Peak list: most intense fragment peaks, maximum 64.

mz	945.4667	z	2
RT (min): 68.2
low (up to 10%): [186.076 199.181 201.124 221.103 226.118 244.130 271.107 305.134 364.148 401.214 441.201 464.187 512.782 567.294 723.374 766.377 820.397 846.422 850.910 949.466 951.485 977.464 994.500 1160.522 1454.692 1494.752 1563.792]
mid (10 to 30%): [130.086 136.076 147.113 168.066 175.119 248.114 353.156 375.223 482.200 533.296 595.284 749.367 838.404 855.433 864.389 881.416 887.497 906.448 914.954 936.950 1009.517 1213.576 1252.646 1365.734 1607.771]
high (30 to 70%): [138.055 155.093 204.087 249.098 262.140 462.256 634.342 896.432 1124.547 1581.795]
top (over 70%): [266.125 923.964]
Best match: HQSELK[Carbamyl]DIFDTASIDK
Confidence: 0.90
Mods: carbamylation on K6; Molecular formula: C81H128N22O30; Calculated mass: 1888.9167 Da; Precursor mass error: +1.2 ppm; Matched intensity: 54%; Protein match: Reelin (DPMN_131701, A0A9D4FR46); Location: 1725-1740; Organism: Dreissena polymorpha; Neutral mass: 1888.919 Da; Order not shown by the fragments: H1-Q2
Ions assigned:
  266.125 b2
  262.140 y2
  249.098 b2-NH3
  634.342 y6
  1124.547 y10
  462.256 y4
  896.432 y8
  1009.517 y9
  936.950 precursor-NH3^2
  749.367 y7
  533.296 y5
  595.284 b5
  482.200 b4
  1607.771 y14-NH3
  147.113 y1
  248.114 b2-H2O
  375.223 y3
  881.416 b7
  864.389 b7-NH3
  353.156 b3
  130.086 y1-NH3
  994.500 b8
  201.124 int. SI
  977.464 b8-NH3
  244.130 y2-H2O
  464.187 b4-H2O
  766.377 b6
  364.148 int. FDT

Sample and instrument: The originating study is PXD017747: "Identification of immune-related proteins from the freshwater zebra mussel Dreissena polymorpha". The sample derives from Dreissena polymorpha. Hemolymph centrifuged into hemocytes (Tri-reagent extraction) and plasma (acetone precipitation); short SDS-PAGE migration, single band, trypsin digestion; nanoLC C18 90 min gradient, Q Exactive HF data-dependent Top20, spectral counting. The protease used was trypsin. The instrument in this experiment was Q Exactive HF.